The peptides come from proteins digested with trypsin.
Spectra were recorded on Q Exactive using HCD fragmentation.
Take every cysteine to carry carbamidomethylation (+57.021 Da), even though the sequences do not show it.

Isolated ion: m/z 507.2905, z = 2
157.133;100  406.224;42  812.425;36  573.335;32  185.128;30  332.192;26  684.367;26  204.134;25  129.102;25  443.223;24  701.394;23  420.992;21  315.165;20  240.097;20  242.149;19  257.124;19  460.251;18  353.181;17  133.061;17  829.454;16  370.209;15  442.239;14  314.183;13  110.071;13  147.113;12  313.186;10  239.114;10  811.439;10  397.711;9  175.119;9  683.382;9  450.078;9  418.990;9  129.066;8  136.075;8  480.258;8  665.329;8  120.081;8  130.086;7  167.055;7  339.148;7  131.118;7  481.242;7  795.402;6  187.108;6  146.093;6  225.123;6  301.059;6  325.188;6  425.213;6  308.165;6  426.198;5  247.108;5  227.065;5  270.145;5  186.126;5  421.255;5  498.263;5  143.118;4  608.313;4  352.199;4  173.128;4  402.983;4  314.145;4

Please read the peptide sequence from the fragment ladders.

The neutral mass calculated from the precursor m/z 507.2905 and charge 2+ is 1012.566 Da.

Series: y; read from: C-terminus; start: water plus a proton (19.018):
y1 147.113: +128.095 = K
y2 204.134: +57.021 = G
y3 332.192: +128.058 = Q
y4 460.251: +128.059 = Q
y5 573.335: +113.084 = L/I
y6 701.394: +128.059 = Q
y7 829.454: +128.060 = Q
MH+ exceeds the last y ion by 184.12, corresponding to tentatively A + L/I, order unknown

b ions read from the N-terminal end; the starting point is a proton (1.007):
b2 185.128: +184.121 = tentatively A + L/I, order unknown
b3 313.186: +128.058 = Q

Result: <184.121>QQLQQGK, incomplete where a mass is shown. Read L as L or I.

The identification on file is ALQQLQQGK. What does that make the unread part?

184.121 = AL (calculated 184.121)
Peptide mass: 1012.567 Da (calculated).

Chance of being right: 99%
Labelled peaks: y(1)-H2O = 129.102, y(1)-NH3 = 130.086, y(1) = 147.113, a(2) = 157.133, b(2) = 185.128, y(2)-NH3 = 187.108, y(2) = 204.134, int(LQ) = 242.149, int(QQ) = 257.124, b(3) = 313.186, int(QQG) = 314.145, y(3)-H2O = 314.183, y(3)-NH3 = 315.165, y(3) = 332.192, int(LQQ) = 370.209, y(4)-H2O = 442.239, y(4)-NH3 = 443.223, y(4) = 460.251, int(QQLQ) = 498.263, y(5) = 573.335, y(6)-NH3 = 684.367, y(6) = 701.394, y(7)-NH3 = 812.425, y(7) = 829.454